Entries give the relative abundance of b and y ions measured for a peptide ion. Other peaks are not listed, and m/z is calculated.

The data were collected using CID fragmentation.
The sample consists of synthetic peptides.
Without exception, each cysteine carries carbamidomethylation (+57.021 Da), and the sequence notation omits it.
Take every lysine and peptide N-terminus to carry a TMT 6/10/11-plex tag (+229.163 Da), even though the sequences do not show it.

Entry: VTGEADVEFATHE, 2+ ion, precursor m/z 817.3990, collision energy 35
BEGIN PEAKS
285.1194,12 y2
329.2386,12 b1
386.1670,8 y3
457.2041,8 y4
474.2089,16 y8^2
487.3078,8 b3
574.2487,4 y10^2
602.7595,12 y11^2
604.2725,16 y5
616.3503,12 b4
687.3875,8 b5
733.3151,20 y6
743.8724,24 b12^2
802.4144,72 b6
832.3835,12 y7
901.4828,48 b7
947.4105,4 y8
1018.4476,28 y9
1030.5254,44 b8
1147.4902,100 y10
1177.5939,16 b9
1248.6310,24 b10
1305.5593,8 y12
1349.6786,20 b11
END PEAKS

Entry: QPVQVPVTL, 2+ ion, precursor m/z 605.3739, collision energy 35
BEGIN PEAKS
233.1496,7 y2
358.2288,3 b1
429.2708,73 y4
528.3392,7 y5
554.3500,5 b3
656.3978,4 y6
682.4086,9 b4
781.4769,100 b5
852.5189,3 y8
977.5981,14 b7
END PEAKS

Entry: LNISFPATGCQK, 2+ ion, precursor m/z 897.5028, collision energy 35
BEGIN PEAKS
343.2543,9 b1
376.2757,6 y1
457.2972,26 b2
495.7656,1 y7^2
504.3343,3 y2
569.2999,2 y8^2
570.3813,21 b3
657.4133,32 b4
664.3650,4 y3
721.3864,14 y4
804.4817,41 b5
822.4341,13 y5
972.5716,9 b7
990.5240,100 y7
1073.6193,6 b8
1130.6407,2 b9
1137.5924,23 y8
1224.6244,41 y9
1290.6714,2 b10
1337.7085,9 y10
1418.7300,4 b11
1451.7515,15 y11
END PEAKS